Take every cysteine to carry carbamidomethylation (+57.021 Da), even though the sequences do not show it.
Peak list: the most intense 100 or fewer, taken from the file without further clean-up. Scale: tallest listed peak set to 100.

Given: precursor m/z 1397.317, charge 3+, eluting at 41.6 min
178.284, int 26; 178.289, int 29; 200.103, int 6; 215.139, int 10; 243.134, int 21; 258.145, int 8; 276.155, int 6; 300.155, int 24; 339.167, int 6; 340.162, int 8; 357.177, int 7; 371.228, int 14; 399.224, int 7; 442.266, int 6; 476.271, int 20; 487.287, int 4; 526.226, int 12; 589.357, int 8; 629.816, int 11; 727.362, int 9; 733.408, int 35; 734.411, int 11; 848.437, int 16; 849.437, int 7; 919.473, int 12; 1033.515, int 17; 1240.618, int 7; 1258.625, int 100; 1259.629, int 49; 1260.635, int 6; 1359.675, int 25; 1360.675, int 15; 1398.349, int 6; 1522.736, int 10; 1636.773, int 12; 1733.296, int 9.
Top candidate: LEGVAQESSNGWNNAGTGHSALMELNYTPQNADGSISIEK
Estimated confidence: high
Mods: none | Chemical formula: C176H273N51O66S | Matched intensity: 86% | Backbone bonds with an ion: 15 of 39 | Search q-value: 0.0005 | Protein match: Malate:quinone oxidoreductase (mqo, Q8XE45) | Position in protein: 65-104 | Species: Escherichia coli | Observed mass: 4188.929 Da | Stretches of unproven order: L1-E2, A5-E7, S8-L25, P29-Q30, G34-S35, S37-I38, E39-K40
Identified fragments: 276.155 = y2 | 476.271 = y4 | 589.357 = y5 | 733.408 = y7 | 848.437 = y8 | 919.473 = y9 | 1033.515 = y10 | 1258.625 = y12 | 629.816 = y12++ | 1359.675 = y13 | 1522.736 = y14 | 1636.773 = y15 | 243.134 = b2 | 300.155 = b3 | 399.224 = b4 | 727.362 = b7 | 258.145 = y2-H2O | 371.228 = y3-H2O | 1240.618 = y12-H2O | 215.139 = a2 | 200.103 = int AQ | 339.167 = int ELN-H2O | 340.162 = int PQN | 357.177 = int ELN | 526.226 = int PQNAD | 734.411 = y7 iso1 | 849.437 = y8 iso1 | 1259.629 = y12 iso1 | 1260.635 = y12 iso2 | 1360.675 = y13 iso1

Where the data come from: The sample under study is from Escherichia coli. Proteins were cut into peptides with trypsin. What were the spectra measured on? Orbitrap Fusion Lumos.